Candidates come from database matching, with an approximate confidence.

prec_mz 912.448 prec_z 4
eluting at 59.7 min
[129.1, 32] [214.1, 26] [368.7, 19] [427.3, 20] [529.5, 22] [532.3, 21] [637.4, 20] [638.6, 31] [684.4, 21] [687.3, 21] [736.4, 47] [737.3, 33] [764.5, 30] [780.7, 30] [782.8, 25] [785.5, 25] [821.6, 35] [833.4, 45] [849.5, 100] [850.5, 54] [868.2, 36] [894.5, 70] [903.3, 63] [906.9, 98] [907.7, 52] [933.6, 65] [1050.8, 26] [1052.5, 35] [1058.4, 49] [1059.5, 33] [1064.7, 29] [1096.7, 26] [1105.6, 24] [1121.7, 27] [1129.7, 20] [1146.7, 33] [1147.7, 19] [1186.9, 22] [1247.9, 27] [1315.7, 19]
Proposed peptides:
1. LR(cit)HTEVLPAEEENDSLGADGTHGAGAMESAAGVLIK, 50%
2. LRHTEVLPAEEEN(deam)DSLGADGTHGAGAMESAAGVLIK, 20%
3. LRHTEVLPAEEENDSLGADGTHGAGAMESAAGVLIK selected as M+1, 5%
Precursor neutral mass: 3645.763 Da
Identified fragments for the leading candidate: [(129.1, "y1-H2O"), (529.5, "y5"), (906.9, "y20++"), (933.6, "y29+++"), (1064.7, "y23++"), (1121.7, "y24++"), (1129.7, "b10-H2O or y12-NH3"), (1146.7, "y12")]

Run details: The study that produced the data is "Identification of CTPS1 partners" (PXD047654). Origin (species): Homo sapiens. Sample details: strain: HEK293T; material: cells; extract: GFP-Trap immunoprecipitate, on-bead tryptic digest. The enzyme used for digestion was trypsin. Mass spectrometer Orbitrap Fusion, fragmentation HCD. MS2 resolution: low (0.5 m/z tolerance).